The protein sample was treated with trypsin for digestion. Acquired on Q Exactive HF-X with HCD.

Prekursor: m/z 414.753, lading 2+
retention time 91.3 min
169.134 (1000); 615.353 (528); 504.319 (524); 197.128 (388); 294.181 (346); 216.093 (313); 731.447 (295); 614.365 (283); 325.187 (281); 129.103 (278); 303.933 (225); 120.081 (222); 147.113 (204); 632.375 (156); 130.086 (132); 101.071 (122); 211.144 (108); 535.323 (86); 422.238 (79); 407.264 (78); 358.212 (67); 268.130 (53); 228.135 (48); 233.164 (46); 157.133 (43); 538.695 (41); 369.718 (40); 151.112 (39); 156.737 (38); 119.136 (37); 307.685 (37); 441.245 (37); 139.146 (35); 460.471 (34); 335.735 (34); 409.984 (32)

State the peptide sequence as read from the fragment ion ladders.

The precursor ion (m/z 414.753, charge 2+) has a neutral mass of 827.491 Da.

y ions in order from the C-terminus, measured from water plus a proton (19.018):
y1 147.113: +128.095 = K
y2 294.181: +147.068 = F
y3 407.264: +113.083 = L/I
y4 504.319: +97.055 = P
y5 632.375: +128.056 = Q
y6 731.447: +99.072 = V
The gap from the last y ion to the whole peptide (MH+) is 97.05, which corresponds to P

Start at 1.007 (a proton) and follow the b series from the N-terminus:
b2 197.128: +196.121 = a gap that could be P + V
b3 325.187: +128.059 = Q
b4 422.238: +97.051 = P
b5 535.323: +113.085 = L/I
The last b ion falls 275.17 short of MH+ minus water, which corresponds to a gap that could be F + K

Sequence matched: PVQPLFK (theoretical mass 827.491 Da). The steps do not tell L from I, so the letters chosen there are not shown by the ladders.

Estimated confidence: 0.99
Ion assignments: a2 (169.134); y5-NH3 (615.353); y4 (504.319); b2 (197.128); y2 (294.181); y6 (731.447); b3 (325.187); y1-H2O (129.103); immonium F (120.081); y1 (147.113); y5 (632.375); y1-NH3 (130.086); immonium Q (101.071); int. PL (211.144); b5 (535.323); b4 (422.238); y3 (407.264); int. PLF (358.212); int. VQ (228.135)